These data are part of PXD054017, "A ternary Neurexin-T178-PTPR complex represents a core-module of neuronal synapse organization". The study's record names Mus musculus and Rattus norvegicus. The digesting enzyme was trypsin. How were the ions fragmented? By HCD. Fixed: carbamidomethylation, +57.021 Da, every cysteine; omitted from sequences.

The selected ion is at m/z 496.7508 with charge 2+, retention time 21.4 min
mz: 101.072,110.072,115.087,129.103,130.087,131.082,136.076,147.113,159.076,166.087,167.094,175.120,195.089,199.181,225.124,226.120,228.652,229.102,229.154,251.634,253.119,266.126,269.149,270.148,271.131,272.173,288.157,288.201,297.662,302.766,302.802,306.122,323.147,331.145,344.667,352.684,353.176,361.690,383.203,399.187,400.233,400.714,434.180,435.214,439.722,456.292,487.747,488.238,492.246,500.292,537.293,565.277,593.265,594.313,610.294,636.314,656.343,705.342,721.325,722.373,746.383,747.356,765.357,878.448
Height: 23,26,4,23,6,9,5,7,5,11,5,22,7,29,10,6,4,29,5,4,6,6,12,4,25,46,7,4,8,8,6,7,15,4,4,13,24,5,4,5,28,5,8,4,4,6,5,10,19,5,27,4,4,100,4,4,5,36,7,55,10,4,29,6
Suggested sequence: [Formyl]-EIQGHQPR - probable
PTMs: formylation on the N-terminus; Chemical formula: C41H65N15O14; Mass error: +3.5 ppm; Matched intensity: 62%; Bond coverage: 6 of 7; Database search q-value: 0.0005; Order not fixed by the main ion series: E1-I2
Interpreted peaks: 101.072 (imm Q); 110.072 (imm H); 167.094 (internal-GH-CO); 175.120 (y1); 195.089 (internal-GH); 226.120 (internal-QP); 253.119 (b2-H2O); 266.126 (internal-HQ); 269.149 (y4^2+); 271.131 (b2); 272.173 (y2); 297.662 (y5^2+); 323.147 (internal-QGH); 353.176 (y6-NH3^2+); 361.690 (y6^2+); 383.203 (y3-NH3); 399.187 (b3); 400.233 (y3); 487.747 (precursor-H2O^2+); 488.238 (precursor-NH3^2+); 537.293 (y4); 565.277 (a5); 593.265 (b5); 594.313 (y5); 705.342 (y6-NH3); 721.325 (b6); 722.373 (y6)